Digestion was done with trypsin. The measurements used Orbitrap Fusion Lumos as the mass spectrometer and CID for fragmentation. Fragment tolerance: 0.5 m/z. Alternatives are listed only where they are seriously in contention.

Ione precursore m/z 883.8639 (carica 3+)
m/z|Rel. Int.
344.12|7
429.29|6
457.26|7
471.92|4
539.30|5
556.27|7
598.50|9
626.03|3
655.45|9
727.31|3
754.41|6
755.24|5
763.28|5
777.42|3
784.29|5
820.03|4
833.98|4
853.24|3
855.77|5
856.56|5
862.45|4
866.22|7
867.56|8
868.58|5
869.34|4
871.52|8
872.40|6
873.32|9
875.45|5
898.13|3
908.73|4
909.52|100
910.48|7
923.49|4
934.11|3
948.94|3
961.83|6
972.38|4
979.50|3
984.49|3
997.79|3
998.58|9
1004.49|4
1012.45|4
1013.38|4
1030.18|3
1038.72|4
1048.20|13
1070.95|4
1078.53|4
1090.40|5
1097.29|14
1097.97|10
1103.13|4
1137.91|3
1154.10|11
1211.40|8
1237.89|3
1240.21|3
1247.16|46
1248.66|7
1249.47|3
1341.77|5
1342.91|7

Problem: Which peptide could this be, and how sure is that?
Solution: (tmt)-NIVVVEGVRIPFLLSGTSYK(tmt)
Estimated confidence: high

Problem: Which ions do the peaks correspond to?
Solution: 727.31 y4 | 784.29 y5 | 871.52 y6 | 984.49 y7 | 1341.77 y10 | 998.58 y16 2+ | 1097.29 y18 2+ | 1154.10 y19 2+ | 344.12 b1 | 457.26 b2 | 556.27 b3 | 655.45 b4 | 754.41 b5 | 598.50 b9 2+ | 923.49 b7-NH3 | 429.29 a2 | 872.40 y6 M+1

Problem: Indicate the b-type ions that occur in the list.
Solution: b1, b2, b3, b4, b5 and b9.

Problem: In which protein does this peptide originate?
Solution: Trifunctional enzyme subunit beta, mitochondrial (Hadhb, Q99JY0), residues 54 to 73.

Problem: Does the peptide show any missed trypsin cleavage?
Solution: Missed cleavage count: 1; located after R9.

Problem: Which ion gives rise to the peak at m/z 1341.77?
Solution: The signal at m/z 1341.77 corresponds to y10, namely the last 10 residues (PFLLSGTSYK), charge 1+.